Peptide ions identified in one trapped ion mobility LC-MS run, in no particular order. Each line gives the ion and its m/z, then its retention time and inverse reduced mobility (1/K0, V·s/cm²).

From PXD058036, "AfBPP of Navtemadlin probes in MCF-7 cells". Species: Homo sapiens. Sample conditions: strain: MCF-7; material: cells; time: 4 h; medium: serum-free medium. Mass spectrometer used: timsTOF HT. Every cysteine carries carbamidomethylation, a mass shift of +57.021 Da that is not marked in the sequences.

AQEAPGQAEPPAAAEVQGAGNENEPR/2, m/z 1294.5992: 7.3 min, 1/K0 1.268
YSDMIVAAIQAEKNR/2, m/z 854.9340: 13.3 min, 1/K0 1.180
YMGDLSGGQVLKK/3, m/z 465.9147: 7.7 min, 1/K0 0.858
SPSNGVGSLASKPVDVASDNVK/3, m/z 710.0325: 9.1 min, 1/K0 0.916
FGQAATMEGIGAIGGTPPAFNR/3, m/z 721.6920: 20.2 min, 1/K0 0.982
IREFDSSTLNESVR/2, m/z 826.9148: 8.4 min, 1/K0 1.060
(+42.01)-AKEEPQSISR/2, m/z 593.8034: 4.4 min, 1/K0 0.858
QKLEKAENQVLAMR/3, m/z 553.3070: 7.6 min, 1/K0 0.857
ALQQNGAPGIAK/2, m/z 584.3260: 5.3 min, 1/K0 0.869
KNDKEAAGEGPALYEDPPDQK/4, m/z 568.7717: 6.2 min, 1/K0 0.864
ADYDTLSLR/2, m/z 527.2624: 9.3 min, 1/K0 0.855
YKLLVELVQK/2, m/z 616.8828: 11.8 min, 1/K0 0.934
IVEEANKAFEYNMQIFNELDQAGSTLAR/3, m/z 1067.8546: 19.9 min, 1/K0 1.052
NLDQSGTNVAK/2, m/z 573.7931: 3.8 min, 1/K0 0.858
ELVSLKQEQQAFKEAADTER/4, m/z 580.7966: 11.7 min, 1/K0 0.865
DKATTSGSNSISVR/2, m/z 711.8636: 4.0 min, 1/K0 0.950
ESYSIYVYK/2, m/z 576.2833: 9.4 min, 1/K0 0.911